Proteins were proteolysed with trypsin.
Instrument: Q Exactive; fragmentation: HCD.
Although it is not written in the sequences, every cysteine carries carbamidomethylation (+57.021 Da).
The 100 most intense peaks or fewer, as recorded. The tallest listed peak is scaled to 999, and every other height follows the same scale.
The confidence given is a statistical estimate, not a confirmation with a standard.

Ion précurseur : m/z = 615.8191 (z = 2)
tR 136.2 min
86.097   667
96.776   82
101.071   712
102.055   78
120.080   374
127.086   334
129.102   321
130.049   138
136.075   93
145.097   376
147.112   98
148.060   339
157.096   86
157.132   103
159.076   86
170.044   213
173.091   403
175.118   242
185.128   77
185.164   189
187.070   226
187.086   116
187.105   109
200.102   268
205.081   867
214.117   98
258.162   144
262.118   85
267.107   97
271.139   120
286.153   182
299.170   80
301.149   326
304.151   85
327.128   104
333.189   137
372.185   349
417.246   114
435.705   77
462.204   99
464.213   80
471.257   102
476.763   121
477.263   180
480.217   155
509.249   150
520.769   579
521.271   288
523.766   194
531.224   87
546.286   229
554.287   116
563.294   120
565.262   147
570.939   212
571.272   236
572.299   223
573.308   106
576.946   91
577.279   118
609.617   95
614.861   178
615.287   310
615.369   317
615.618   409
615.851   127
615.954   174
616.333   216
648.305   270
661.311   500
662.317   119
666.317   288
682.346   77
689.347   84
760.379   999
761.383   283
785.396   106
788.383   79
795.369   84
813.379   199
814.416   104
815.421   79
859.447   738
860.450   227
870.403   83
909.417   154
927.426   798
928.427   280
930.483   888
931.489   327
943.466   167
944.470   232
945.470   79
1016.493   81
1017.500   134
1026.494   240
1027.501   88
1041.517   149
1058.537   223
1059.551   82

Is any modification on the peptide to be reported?
No modification to report.

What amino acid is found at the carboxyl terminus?
That is arginine (R).

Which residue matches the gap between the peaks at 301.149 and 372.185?
Measured gap 71.036 versus residue mass 71.037: a match to alanine (A).

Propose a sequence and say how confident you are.
TAQAVIDDLER
Match confidence: firm, 99%

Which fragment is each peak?
86.097 [imm. L/I], 101.071 [imm. Q], 102.055 [imm. E], 145.097 [a2], 173.091 [b2], 175.118 [y1], 271.139 [AQA internal], 286.153 [y2-H2O], 299.170 [QAV internal], 301.149 [b3], 372.185 [b4], 417.246 [y3], 471.257 [b5], 520.769 [y9-H2O++], 521.271 [y9-H2O++ isotope], 760.379 [y6], 761.383 [y6 isotope], 859.447 [y7], 860.450 [y7 isotope], 930.483 [y8], 931.489 [y8 isotope], 1041.517 [y9-NH3], 1058.537 [y9]

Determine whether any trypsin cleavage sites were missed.
Missed sites: 0.